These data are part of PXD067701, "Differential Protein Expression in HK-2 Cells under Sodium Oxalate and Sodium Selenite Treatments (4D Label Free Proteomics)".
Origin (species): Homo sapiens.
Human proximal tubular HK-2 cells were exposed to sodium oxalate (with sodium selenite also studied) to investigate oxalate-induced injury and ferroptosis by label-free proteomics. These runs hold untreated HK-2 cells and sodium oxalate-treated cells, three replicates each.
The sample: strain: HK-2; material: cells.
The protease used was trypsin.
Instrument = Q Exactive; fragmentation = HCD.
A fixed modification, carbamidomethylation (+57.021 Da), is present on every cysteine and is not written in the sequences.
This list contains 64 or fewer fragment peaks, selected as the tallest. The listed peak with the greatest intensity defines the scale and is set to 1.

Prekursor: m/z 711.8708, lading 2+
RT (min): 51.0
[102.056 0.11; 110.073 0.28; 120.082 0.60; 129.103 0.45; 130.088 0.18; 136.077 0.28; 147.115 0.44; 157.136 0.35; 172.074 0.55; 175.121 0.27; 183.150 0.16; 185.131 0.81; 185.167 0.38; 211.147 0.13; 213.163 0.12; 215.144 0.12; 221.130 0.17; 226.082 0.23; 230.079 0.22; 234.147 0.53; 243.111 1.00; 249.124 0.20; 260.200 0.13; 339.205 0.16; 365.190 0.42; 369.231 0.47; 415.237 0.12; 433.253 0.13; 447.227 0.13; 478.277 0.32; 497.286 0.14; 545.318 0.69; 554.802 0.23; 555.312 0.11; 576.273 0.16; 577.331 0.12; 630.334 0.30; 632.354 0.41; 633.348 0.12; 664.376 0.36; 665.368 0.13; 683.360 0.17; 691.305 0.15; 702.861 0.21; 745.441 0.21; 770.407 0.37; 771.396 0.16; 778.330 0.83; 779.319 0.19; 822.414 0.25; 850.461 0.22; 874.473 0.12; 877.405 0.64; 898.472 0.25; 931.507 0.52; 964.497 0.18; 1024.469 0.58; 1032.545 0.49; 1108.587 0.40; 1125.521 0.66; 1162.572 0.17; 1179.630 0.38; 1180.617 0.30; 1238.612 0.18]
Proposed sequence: LAITFVSDENDAK
Probability: 99%
Modified residues: none | Formula: C62H99N15O23 | Calculated mass: 1421.7038 Da | Error: +16.3 ppm | Bond coverage: 9 of 12 | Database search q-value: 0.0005 | Peptide ends: one end was not made by the enzyme | Order taken from the database: L1-A2, N10-A12
Fragment matches: 147.115 y1 +K, 447.227 y4 +NDA, 576.273 y5 +E, 691.305 y6 +D, 778.330 y7 +S, 877.405 y8 +V, 1024.469 y9 +F, 1125.521 y10 +T, 1238.612 y11 +I, 185.131 b2 +LA, 129.103 y1-H2O, 130.088 y1-NH3, 157.136 a2, 702.861 p-H2O 2+, 433.253 AITF internal, 102.056 Imm-E, 120.082 Imm-F